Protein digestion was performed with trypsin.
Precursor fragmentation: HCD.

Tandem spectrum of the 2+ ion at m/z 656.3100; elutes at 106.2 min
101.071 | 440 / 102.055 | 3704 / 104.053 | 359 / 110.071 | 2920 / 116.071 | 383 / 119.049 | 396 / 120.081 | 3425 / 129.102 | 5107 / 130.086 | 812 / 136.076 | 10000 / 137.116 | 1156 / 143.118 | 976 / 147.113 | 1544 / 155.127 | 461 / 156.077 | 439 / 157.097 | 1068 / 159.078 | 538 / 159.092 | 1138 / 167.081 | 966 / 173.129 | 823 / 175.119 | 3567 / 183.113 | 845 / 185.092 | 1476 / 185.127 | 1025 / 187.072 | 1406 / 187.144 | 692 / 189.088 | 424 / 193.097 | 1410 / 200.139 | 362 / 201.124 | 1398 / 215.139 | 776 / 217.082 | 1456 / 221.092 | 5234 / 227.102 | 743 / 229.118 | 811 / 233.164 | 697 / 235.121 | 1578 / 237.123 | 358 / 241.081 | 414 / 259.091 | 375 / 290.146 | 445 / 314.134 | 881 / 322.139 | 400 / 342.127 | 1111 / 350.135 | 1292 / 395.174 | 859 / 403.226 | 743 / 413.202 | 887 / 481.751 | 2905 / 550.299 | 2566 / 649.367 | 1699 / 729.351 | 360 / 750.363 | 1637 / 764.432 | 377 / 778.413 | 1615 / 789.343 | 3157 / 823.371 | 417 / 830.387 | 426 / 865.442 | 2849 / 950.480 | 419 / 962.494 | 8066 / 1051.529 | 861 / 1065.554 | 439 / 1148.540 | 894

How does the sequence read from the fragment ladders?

At charge 2+, a precursor m/z of 656.3100 gives a neutral mass of 1310.605 Da.

y series, read from the C-terminus, starting from water plus a proton (19.018):
y1 175.119: +156.101 = R
y2 290.146: +115.027 = possibly D
y3 403.226: +113.080 = L/I
y4 550.299: +147.073 = F
y5 649.367: +99.068 = V
y6 778.413: +129.046 = E
y7 865.442: +87.029 = S
y8 962.494: +97.052 = P
Remainder from the last y ion to MH+: 349.12 = a gap (residues unknown)

Reading from the N-terminal end, the b series starts at a proton (1.007):
b2 221.092: +220.085 = perhaps G + Y (order unknown)
b3 350.135: +129.043 = E

What the steps support is [gap 220.085]EPSEVFL[gap 115.027]R; they leave the rest open. I and L are not distinguished.

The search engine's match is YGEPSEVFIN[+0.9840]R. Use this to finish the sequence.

- YG: calculated 220.085, observed 220.085
- N[+0.9840]: calculated 115.027, observed 115.027
The whole peptide comes to 1310.614 Da, against 1310.605 measured.

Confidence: 0.90
Identified fragments: 102.055: imm(E) | 120.081: imm(F) | 136.076: imm(Y) | 157.097: internal PS-CO | 159.078: internal GE-CO | 167.081: internal PS-H2O | 175.119: y1 | 185.092: internal PS | 187.072: internal GE | 189.088: internal SE-CO | 193.097: a2 | 201.124: internal EV-CO | 217.082: internal SE | 221.092: b2 | 227.102: internal EP | 229.118: internal EV | 290.146: y2 | 314.134: internal EPS | 322.139: a3 | 350.135: b3 | 403.226: y3 | 413.202: internal PSEV | 481.751: y8++ | 550.299: y4 | 649.367: y5 | 778.413: y6 | 865.442: y7 | 962.494: y8